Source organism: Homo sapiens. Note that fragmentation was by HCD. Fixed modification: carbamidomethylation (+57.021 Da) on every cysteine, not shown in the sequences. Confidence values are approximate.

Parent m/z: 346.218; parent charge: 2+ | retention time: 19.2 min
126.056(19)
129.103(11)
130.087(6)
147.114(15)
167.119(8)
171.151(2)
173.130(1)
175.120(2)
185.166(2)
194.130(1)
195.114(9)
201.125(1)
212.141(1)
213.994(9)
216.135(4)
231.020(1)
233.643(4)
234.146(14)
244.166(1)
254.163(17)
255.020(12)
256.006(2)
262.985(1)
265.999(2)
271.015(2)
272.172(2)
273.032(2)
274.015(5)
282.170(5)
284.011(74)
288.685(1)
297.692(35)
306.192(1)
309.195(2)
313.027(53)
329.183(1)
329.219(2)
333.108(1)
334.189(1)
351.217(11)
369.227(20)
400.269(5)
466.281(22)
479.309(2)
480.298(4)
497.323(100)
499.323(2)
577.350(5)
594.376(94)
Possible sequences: {"PPKPPR": "firm"}
Mods: none
Formula: C32H54N10O7
Precursor neutral mass: 690.421 Da
Order taken from the database: none
Explained peaks:
126.056(19) ?
129.103(11) ?
130.087(6) ?
147.114(15) ?
167.119(8) a2
171.151(2) ?
173.130(1) ?
175.120(2) y1
185.166(2) ?
194.130(1) ?
195.114(9) b2
201.125(1) ?
212.141(1) ?
213.994(9) ?
216.135(4) ?
231.020(1) ?
233.643(4) ?
234.146(14) ?
244.166(1) ?
254.163(17) y2-H2O
255.020(12) ?
256.006(2) ?
262.985(1) ?
265.999(2) ?
271.015(2) ?
272.172(2) y2
273.032(2) ?
274.015(5) ?
282.170(5) ?
284.011(74) ?
288.685(1) ?
297.692(35) y5++
306.192(1) ?
309.195(2) ?
313.027(53) ?
329.183(1) ?
329.219(2) ?
333.108(1) ?
334.189(1) ?
351.217(11) y3-H2O
369.227(20) y3
400.269(5) ?
466.281(22) ?
479.309(2) y4-H2O
480.298(4) y4-NH3
497.323(100) y4
499.323(2) ?
577.350(5) y5-NH3
594.376(94) y5